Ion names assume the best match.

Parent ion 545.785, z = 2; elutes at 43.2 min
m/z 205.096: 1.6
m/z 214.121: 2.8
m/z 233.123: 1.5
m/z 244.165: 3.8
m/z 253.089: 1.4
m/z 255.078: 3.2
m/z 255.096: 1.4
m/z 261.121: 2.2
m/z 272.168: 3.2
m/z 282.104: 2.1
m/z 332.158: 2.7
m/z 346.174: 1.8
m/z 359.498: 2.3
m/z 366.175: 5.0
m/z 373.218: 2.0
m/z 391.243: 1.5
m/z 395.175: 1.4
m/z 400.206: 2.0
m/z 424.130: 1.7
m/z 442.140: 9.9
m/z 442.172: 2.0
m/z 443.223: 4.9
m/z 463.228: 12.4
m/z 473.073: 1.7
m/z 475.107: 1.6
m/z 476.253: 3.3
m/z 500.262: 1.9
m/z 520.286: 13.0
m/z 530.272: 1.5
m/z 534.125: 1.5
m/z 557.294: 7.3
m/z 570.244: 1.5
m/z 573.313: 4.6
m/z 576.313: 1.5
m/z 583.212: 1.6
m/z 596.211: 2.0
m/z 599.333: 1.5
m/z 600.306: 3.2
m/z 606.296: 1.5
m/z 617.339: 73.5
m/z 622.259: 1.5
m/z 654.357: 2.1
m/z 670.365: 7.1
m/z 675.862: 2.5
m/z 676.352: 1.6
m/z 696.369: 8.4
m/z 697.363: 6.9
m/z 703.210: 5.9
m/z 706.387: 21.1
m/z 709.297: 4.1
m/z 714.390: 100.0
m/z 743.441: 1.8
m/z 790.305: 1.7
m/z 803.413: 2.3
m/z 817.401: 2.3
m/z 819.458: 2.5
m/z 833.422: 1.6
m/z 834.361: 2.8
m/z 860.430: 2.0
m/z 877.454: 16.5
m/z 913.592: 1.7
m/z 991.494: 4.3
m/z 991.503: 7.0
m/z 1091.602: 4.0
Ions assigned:
272.17 → y2+ +PR
373.22 → y3+ +T
520.29 → y4+ +F
617.34 → y5+ +P
714.39 → y6+ +P
877.45 → y7+ +Y
991.50 → y8+ +N
214.12 → b2+ +VN
599.33 → y5-H2O+
697.36 → y6-NH3+
860.43 → y7-NH3+
261.12 → internal-YP
346.17 → internal-PFT
Best hit: VNYPPFTPR (confidence 99%)
Chemical formula: C52H75N13O13 | Calculated mass: 1089.5607 Da | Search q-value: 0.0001 | Precursor neutral mass: 1089.555 Da

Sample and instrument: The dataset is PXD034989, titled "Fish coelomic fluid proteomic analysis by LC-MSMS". Enzyme: trypsin. Spectra were acquired on timsTOF Pro.